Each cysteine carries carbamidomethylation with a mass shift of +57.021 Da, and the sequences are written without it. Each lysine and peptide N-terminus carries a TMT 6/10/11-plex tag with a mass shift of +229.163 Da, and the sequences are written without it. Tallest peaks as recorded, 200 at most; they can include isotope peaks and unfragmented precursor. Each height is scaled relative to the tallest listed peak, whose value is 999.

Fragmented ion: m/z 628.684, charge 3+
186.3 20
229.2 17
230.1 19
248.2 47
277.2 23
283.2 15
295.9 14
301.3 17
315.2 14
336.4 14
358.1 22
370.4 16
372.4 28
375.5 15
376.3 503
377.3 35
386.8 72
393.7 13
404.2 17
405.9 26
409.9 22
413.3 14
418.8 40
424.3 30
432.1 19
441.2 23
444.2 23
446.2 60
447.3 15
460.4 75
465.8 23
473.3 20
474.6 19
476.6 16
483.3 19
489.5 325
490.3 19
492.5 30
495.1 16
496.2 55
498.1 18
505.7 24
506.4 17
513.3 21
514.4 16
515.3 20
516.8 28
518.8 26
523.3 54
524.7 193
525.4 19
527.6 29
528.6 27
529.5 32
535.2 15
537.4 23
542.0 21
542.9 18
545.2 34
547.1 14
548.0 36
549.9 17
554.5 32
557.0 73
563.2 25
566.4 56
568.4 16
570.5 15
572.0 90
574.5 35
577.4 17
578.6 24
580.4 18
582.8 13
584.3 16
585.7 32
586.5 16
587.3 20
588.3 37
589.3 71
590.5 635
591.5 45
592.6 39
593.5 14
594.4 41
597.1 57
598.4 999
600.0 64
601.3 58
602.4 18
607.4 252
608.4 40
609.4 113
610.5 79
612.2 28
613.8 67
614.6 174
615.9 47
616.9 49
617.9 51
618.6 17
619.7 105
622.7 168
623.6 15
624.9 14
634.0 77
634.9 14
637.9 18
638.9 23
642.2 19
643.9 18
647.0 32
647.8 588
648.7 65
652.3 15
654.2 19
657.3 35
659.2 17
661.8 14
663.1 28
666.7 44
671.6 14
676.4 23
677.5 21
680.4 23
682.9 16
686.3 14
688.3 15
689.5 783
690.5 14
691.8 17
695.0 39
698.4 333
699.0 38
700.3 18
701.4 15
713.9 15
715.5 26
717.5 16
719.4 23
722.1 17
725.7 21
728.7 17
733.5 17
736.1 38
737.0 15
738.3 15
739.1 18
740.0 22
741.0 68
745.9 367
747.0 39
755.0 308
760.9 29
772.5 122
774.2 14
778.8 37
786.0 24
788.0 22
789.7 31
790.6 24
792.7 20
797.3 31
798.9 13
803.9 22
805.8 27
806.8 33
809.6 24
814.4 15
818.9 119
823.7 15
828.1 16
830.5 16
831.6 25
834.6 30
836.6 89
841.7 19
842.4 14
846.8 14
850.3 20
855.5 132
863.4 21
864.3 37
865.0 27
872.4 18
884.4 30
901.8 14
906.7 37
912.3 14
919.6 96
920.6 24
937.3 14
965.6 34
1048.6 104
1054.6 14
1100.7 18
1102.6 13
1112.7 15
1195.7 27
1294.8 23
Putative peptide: EHLYFEM[Oxidation]VTIK
Confidence: 99%
Modifications: oxidation on M7 | Elemental formula: C82[13C]8H140N16[15N]2O23S | Monoisotopic mass: 1883.0269 Da | Matched intensity: 53% | Bond coverage: 8 of 10 | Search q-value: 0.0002 | Organism: Mus musculus | Observed mass: 1883.030 Da | Order not fixed by the main ion series: E1-L3
Fragment matches:
* 376.3 = y1
* 377.3 = y1 isotope
* 418.8 = y5++
* 460.4 = b5++
* 489.5 = y2
* 490.3 = y2 isotope
* 524.7 = b6++
* 590.5 = y3
* 598.4 = b7++
* 609.4 = b3
* 622.7 = p-H2O+++
* 647.8 = b8++
* 689.5 = y4
* 690.5 = y4 isotope
* 698.4 = b9++
* 745.9 = b10-H2O++
* 755.0 = b10++
* 772.5 = b4
* 836.6 = y5
* 919.6 = b5
* 920.6 = b5 isotope
* 965.6 = y6
* 1048.6 = b6
* 1195.7 = b7
* 1294.8 = b8

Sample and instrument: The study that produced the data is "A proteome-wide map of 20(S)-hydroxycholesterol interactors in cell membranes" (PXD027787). The material is from Mus musculus. Experimental condition: strain: NIH3T3; material: cell lysate; extract: biotinylated 20(S)-hydroxycholesterol probe pulldown; method: TMT10plex labelling, real-time search. The protease here was trypsin. Fragment ions were generated by CID. Fragment masses are of low resolution, good to about 0.5 m/z.